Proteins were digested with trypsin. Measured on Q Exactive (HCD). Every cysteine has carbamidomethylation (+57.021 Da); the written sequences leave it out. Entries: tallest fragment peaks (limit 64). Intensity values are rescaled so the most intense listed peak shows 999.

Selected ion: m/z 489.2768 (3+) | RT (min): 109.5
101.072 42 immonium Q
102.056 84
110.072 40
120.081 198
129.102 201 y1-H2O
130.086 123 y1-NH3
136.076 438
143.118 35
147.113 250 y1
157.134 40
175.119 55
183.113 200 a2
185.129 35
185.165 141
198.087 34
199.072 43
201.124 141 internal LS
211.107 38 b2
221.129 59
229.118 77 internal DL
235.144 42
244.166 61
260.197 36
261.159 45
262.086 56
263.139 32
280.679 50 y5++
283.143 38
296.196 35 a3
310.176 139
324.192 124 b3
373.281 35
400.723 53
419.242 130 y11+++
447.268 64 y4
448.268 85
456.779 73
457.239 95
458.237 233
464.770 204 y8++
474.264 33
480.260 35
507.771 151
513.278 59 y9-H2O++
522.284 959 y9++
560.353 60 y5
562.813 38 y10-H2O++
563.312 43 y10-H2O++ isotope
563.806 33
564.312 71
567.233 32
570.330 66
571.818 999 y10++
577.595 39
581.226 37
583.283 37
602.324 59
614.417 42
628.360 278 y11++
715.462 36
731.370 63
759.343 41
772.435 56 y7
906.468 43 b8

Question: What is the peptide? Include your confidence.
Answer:
1) [-17.0265]-QVLVDRPDLSGRK, probability 99%